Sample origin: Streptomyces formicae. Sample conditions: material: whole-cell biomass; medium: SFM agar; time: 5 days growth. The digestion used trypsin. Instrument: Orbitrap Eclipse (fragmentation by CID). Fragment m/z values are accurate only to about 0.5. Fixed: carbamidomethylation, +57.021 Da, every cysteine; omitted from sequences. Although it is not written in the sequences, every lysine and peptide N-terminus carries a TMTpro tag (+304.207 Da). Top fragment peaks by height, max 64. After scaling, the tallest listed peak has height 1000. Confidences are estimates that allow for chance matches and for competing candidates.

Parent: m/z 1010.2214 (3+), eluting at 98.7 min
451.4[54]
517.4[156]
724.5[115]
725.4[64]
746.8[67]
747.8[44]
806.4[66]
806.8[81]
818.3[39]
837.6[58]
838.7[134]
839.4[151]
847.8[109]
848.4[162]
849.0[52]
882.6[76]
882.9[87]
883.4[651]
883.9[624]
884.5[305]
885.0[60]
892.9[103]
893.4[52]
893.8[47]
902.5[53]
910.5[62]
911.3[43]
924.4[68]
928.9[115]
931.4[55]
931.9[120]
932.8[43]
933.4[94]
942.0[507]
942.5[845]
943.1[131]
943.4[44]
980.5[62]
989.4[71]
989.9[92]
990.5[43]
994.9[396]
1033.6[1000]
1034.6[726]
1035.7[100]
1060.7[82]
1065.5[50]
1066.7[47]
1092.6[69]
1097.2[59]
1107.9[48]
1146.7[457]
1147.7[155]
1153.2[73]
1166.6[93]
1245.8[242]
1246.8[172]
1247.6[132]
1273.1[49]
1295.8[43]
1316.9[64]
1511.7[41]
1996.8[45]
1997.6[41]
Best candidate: GGPLSDAYTGDTATTAVLPVLCLK
Est. probability: 0.90
PTMs: only the fixed ones | Theoretical neutral mass: 3027.6448 Da | Share of listed intensity explained: 54% | From protein: Flagellar hook-length control protein FliK (KY5_7610, A0A291QM47) | Residues: 56-79 | Species: Streptomyces formicae | Measured neutral mass: 3027.642 Da | Termini: one end was not made by the enzyme | Residues whose order the peaks leave open: G1-A7, G10-T14, P19-V20, C22-L23
Peak labels: 451.4 (y1) | 517.4 (y6 2+) | 724.5 (y3) | 725.4 (y3 isotope) | 746.8 (b13-H2O 2+) | 806.8 (b14 2+) | 837.6 (y4) | 847.8 (b15-H2O 2+) | 883.4 (b16-H2O 2+) | 892.9 (b16 2+) | 902.5 (b7) | 931.9 (y15 2+) | 933.4 (b17-H2O 2+ or b17-NH3 2+) | 942.0 (b17 2+) | 989.9 (b18-H2O 2+ or b18-NH3 2+) | 1033.6 (y6) | 1034.6 (y6 isotope) | 1065.5 (b8) | 1146.7 (y7) | 1147.7 (y7 isotope) | 1153.2 (b21 2+) | 1166.6 (b9) | 1245.8 (y8) | 1246.8 (y8 isotope) | 1316.9 (y9)